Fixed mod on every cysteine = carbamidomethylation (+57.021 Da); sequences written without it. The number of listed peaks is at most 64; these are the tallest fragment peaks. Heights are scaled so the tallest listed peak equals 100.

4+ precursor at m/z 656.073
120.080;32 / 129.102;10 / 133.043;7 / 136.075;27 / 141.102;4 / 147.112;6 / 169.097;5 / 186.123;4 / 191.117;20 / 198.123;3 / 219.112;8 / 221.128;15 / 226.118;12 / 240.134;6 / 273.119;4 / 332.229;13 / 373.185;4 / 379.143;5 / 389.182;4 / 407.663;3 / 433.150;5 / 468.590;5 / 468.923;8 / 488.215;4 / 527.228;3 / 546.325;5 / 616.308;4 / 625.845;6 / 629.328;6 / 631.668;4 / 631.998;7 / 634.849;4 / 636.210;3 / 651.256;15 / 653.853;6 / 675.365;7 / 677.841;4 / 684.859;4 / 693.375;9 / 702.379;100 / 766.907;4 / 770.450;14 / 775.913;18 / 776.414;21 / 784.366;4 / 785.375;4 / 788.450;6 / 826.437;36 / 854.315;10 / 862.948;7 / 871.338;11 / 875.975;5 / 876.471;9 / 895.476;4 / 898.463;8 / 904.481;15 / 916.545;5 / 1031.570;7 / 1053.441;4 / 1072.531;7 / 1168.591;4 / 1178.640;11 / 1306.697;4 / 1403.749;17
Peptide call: AFCTGNYGVTFPQFDKIEVN[+0.9840]GKK (confidence 98%)
Modified residues: deamidation on N20
Elemental formula: C119H177N29O36S
Explained intensity: 80%
Cleavages seen: 17 of 22
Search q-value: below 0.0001
Neutral mass: 2620.263 Da
Order not shown by the fragments: A1-F2, T4-N6, V19-N20, G21-K22
Fragment annotation:
m/z 702.379: y12^2+
m/z 826.437: y14^2+
m/z 120.080: imm. F
m/z 136.075: imm. Y
m/z 776.414: y13^2+ iso1
m/z 191.117: a2
m/z 775.913: y13^2+
m/z 1403.749: y12
m/z 904.481: y16^2+
m/z 651.256: b6
m/z 332.229: y3
m/z 226.118: int. PQ
m/z 871.338: b8
m/z 1178.640: y10
m/z 129.102: y1-H2O
m/z 854.315: b8-NH3
m/z 876.471: y15^2+ iso1
m/z 693.375: y12-H2O^2+
m/z 219.112: b2
m/z 468.923: y12^3+ iso1
m/z 1031.570: y9
m/z 675.365: y6
m/z 133.043: imm. C(cam)
m/z 147.112: y1
m/z 788.450: y7
m/z 653.853: y11^2+
m/z 875.975: y15^2+
m/z 916.545: y8
m/z 379.143: b3
m/z 433.150: int. CTGN
m/z 546.325: y5
m/z 468.590: y12^3+
m/z 488.215: int. PQFD
m/z 895.476: y16-H2O^2+
m/z 766.907: y13-H2O^2+
m/z 616.308: int. PQFDK
m/z 1306.697: y11
m/z 186.123: int. GK
m/z 1053.441: b10-H2O
m/z 273.119: int. TGN
m/z 373.185: int. FPQ
m/z 198.123: int. PQ-CO

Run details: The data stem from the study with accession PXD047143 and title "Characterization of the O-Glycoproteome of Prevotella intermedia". In terms of species, the sample is from Prevotella intermedia ATCC 25611 = DSM 20706. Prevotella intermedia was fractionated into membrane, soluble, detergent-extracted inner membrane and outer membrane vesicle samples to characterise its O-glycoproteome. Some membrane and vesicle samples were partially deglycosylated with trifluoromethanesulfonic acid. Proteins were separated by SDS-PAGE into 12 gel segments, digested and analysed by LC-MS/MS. Recorded for this sample: strain: ATCC 25611. The sample was digested using trypsin. What were the spectra measured on? Orbitrap Fusion Lumos.